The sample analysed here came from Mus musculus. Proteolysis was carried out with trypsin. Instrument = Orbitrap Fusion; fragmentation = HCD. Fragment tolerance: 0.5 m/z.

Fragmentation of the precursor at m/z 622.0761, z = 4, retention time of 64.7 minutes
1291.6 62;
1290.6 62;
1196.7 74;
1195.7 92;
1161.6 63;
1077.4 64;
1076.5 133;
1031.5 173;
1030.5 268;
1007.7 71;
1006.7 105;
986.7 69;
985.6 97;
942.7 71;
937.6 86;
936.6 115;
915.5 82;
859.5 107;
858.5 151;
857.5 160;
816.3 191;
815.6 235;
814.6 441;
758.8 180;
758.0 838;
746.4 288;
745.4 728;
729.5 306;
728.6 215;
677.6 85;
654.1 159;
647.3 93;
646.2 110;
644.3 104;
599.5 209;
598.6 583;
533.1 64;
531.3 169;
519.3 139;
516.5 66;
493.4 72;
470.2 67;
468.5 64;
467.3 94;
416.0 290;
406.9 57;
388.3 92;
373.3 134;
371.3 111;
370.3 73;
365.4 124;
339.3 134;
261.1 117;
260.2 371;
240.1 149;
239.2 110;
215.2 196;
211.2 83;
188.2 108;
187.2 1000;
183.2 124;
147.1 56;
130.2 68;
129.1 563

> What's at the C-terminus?
The residue is leucine or isoleucine (L/I).

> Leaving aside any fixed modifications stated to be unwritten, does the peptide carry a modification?
No modification to report.

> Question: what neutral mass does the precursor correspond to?
Mass (neutral) 2484.275 Da, computed as (m/z − 1.00728) × 4.

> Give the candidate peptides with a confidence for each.
TLDRSGDLGDMEPLKGAPLMQKI (prob. 99%)

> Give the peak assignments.
187.2 a2 | 215.2 b2 | 260.2 y2 | 365.4 y6 2+ | 370.3 y3-H2O | 371.3 y3-NH3 | 373.3 b7 2+ | 388.3 y3 | 493.4 y9 2+ | 519.3 y4 | 598.6 y11 2+ | 646.2 b12 2+ | 654.1 y12-H2O 2+ | 728.6 y13 2+ | 729.5 y6 | 745.4 b7 | 746.4 b7 isotope | 758.0 y21 3+ | 814.6 y15 2+ | 857.5 y8 | 915.5 b9 | 985.6 y9 | 986.7 y9 isotope | 1030.5 b10 | 1031.5 b10 isotope | 1161.6 b11 | 1195.7 y11 | 1196.7 y11 isotope | 1290.6 b12 | 1291.6 b12 isotope

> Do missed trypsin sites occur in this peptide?
3 (after R4, K15 and K22).

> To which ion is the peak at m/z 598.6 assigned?
Assignment for m/z 598.6: y11 2+, i.e. the last 11 residues (PLKGAPLMQKI), charge 2+.